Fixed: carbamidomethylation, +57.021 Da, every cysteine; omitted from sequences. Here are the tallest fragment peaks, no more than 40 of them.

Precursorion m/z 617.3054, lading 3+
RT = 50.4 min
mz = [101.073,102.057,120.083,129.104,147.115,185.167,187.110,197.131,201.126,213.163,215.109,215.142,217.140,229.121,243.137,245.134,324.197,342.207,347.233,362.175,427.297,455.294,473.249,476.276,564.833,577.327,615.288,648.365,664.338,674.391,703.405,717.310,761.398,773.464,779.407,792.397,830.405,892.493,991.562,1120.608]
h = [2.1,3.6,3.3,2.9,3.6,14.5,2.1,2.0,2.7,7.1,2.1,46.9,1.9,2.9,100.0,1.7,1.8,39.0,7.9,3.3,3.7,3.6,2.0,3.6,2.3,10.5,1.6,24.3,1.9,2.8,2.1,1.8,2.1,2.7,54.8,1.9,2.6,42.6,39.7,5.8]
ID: KYGESVQEVLDYYEK, probability 90%
PTMs: none | Calculated monoisotopic mass: 1848.8782 Da | Backbone bonds with an ion: 4 of 14 | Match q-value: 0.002
What each peak is: 101.073 (imm Q), 102.057 (imm E), 129.104 (y1-H2O), 147.115 (y1), 664.338 (b6), 792.397 (b7), 830.405 (y6)
Probable co-eluting peptide: LEVIMATESLK (2+), giving 243.137 (b2), 342.207 (b3), 347.233 (y3), 455.294 (b4), 476.276 (y4), 577.327 (y5), 648.365 (y6), 779.407 (y7), 892.493 (y8), 991.562 (y9), 1120.608 (y10)

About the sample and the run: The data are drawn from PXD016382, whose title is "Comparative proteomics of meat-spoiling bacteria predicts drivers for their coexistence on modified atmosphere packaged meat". Recorded for this sample: material: bacterial cells; medium: meat simulation medium; time: exponential growth phase. Protease for the digest: trypsin. Note that the data were acquired on Q Exactive HF-X with HCD fragmentation.